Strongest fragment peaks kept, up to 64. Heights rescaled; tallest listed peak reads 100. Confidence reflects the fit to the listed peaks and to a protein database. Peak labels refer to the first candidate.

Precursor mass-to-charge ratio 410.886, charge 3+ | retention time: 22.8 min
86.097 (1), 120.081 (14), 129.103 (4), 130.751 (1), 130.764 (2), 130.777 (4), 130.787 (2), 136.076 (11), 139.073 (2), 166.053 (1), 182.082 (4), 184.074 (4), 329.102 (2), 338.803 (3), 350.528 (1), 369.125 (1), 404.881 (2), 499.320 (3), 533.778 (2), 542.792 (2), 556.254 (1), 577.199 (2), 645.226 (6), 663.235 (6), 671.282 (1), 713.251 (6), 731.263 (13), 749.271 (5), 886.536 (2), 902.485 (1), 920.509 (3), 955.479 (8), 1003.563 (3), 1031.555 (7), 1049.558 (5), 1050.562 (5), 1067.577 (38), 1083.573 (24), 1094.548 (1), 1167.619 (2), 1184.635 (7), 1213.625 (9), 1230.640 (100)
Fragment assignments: 120.081 -> imm. F; 136.076 -> imm. Y; 182.082 -> y1; 404.881 -> parent-H2O 3+; 533.778 -> y8-NH3 2+; 556.254 -> y4; 671.282 -> y5; 955.479 -> y7; 1031.555 -> b8-H2O; 1049.558 -> b8; 1050.562 -> b8 isotope; 1083.573 -> y8; 1230.640 -> parent
First choice: FKRKDRMSY 0.99
Molecular formula: C54H87N17O14S | Intensity explained: 57%

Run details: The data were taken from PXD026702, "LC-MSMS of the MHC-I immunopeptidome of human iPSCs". The sample is from Homo sapiens. The study profiles MHC class I-presented peptides of human induced pluripotent stem cells to find pluripotency-associated peptides that could serve as shared tumor-specific antigens. Three iPSC lines were analysed either untreated or after interferon gamma treatment to raise MHC-I levels, each in two technical injections. The sample: strain: Fibro-iPSC; material: cells; treatment: interferon gamma; dose: 40 ng/mL; time: 72 hours; extract: MHC class I immunoprecipitation (W6/32). Digestion protocol: none (no protease). The instrument was Q Exactive HF.